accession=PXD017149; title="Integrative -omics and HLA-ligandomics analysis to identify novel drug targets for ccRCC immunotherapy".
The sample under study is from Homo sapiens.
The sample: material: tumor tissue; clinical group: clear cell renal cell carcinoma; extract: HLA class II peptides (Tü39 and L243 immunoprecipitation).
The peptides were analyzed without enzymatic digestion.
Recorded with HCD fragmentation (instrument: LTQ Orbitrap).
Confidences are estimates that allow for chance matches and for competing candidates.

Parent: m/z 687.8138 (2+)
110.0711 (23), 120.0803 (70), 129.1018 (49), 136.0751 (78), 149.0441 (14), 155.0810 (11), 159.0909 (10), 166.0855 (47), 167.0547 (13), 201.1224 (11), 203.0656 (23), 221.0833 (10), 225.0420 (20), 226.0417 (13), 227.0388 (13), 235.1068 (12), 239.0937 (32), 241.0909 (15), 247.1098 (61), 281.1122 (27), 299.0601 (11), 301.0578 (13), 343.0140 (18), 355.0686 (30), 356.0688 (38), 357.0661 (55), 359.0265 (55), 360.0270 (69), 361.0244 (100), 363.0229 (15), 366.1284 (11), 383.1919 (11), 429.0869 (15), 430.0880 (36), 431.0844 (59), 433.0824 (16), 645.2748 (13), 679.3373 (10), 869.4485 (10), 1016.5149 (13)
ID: GPVEGAFSVYSDF
Assignment confidence: 90%
PTMs: none | Chemical formula: C64H87N13O21 | Monoisotopic mass: 1373.6139 Da | Backbone bonds with an ion: 4 of 12 | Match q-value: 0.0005 | Taxon: Homo sapiens
Matched peaks: F immonium 120.0803, Y immonium 136.0751, b2+ 155.0810, y1+ 166.0855, y2+ 281.1122, int. YSD 366.1284, b4+ 383.1919